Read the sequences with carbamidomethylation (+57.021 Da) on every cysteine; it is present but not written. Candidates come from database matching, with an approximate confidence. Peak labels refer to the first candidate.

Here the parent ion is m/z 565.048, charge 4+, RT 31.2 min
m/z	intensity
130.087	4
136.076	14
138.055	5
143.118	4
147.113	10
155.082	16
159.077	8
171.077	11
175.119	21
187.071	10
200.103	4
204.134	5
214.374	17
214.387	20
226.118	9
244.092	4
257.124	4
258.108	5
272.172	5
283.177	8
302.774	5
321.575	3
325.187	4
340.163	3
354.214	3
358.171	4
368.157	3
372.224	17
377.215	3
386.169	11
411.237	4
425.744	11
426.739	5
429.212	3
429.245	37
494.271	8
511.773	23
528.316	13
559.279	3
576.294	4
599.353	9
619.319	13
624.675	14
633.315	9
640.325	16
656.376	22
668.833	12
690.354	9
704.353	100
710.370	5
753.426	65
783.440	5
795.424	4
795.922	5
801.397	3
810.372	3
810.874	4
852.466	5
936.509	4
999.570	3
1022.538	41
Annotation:
ion	m/z
y1-NH3	130.087
y1	147.113
internal PG	155.082
internal GE-CO	159.077
internal P[Oxidation]G	171.077
internal GE	187.071
b3	200.103
y2	204.134
internal PGA	226.118
b4	257.124
internal AGE	258.108
internal PGK	283.177
internal PGAV	325.187
y4-H2O	354.214
a5	358.171
b5-H2O	368.157
y4	372.224
y9++	377.215
b5	386.169
internal PGKAG	411.237
y10++	425.744
y5	429.245
y6	528.316
y7	599.353
b14++	619.319
y21+++	624.675
y8	656.376
b16++	704.353
y24+++	710.370
y9	753.426
y18++	795.424
y18++ 13C	795.922
y21++	936.509
What it could be:
#1 GAAGEPGKAGERGVP[Oxidation]GPPGAVGPAGK - 70%

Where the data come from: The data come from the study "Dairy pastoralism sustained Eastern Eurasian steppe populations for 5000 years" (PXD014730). Sample origin: Homo sapiens. Conditions of this sample: material: dental calculus; extract: demineralized, SP3 protein extraction. Proteolysis: trypsin. Measurements were performed with Q Exactive as the instrument.